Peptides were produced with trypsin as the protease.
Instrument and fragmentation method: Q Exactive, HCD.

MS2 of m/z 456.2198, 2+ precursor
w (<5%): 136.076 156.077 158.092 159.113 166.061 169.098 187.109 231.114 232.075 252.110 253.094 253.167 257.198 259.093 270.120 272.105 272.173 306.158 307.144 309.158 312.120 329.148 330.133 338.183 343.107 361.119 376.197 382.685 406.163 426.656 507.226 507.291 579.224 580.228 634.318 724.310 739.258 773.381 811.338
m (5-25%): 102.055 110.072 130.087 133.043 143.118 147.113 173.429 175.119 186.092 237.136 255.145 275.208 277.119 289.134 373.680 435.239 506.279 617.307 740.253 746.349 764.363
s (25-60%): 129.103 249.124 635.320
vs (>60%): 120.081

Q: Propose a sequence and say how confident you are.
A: FEEAC(cam)KK, probability 0.99

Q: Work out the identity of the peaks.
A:
mz,ion
147.113,y1
275.208,y2
435.239,y3
506.279,y4
635.320,y5
764.363,y6
382.685,y6^2+
277.119,b2
406.163,b3
129.103,y1-H2O
130.087,y1-NH3
257.198,y2-H2O
617.307,y5-H2O
309.158,y5-H2O^2+
746.349,y6-H2O
373.680,y6-H2O^2+
249.124,a2
232.075,internal AC(cam)
259.093,internal EE
289.134,internal C(cam)K
343.107,internal EAC(cam)-H2O
361.119,internal EAC(cam)
102.055,immonium E
120.081,immonium F
133.043,immonium C(cam)

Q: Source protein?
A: S-formylglutathione hydrolase (SFGH, Q8LAS8), residues 241 to 247; number of other genes with the same peptide: 1.

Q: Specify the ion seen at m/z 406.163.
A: It is b3 at m/z 406.163: the first 3 residues (FEE), charge 1+.

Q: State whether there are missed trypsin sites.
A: 1 altogether: after K6.